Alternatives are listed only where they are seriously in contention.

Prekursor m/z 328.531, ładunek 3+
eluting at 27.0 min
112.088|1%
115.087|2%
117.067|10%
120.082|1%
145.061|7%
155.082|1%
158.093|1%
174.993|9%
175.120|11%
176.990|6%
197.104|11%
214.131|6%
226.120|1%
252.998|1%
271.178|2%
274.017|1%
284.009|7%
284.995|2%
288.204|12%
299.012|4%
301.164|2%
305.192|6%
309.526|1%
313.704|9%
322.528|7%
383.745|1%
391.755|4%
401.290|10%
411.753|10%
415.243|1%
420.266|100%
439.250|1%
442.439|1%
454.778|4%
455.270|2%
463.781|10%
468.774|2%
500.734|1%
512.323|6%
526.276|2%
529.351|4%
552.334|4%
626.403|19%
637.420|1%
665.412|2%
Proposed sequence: GSGRPQLLR
Probability: 0.99
Molecular formula: C41H74N16O12 | Calculated monoisotopic mass: 982.5672 Da | Explained intensity: 80% | Bonds covered: 8 of 8 | Source protein: KN motif and ankyrin repeat domain-containing protein 4 (KANK4, Q5T7N3) | Neutral mass: 982.571 Da
Identified fragments: 112.088 -> immonium R-NH3, 117.067 -> a2, 145.061 -> b2, 158.093 -> y1-NH3, 175.120 -> y1, 214.131 -> internal GR, 226.120 -> internal PQ, 271.178 -> y2-NH3, 288.204 -> y2, 301.164 -> internal SGR, 305.192 -> y5-NH3 2+, 309.526 -> y8 3+, 313.704 -> y5 2+, 322.528 -> precursor-H2O 3+, 391.755 -> y6 2+, 401.290 -> y3, 411.753 -> y7-NH3 2+, 420.266 -> y7 2+, 454.778 -> y8-H2O 2+, 455.270 -> y8-NH3 2+, 463.781 -> y8 2+, 512.323 -> y4-NH3, 529.351 -> y4, 626.403 -> y5

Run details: The origin of the sample is Homo sapiens. Fragmentation technique: HCD.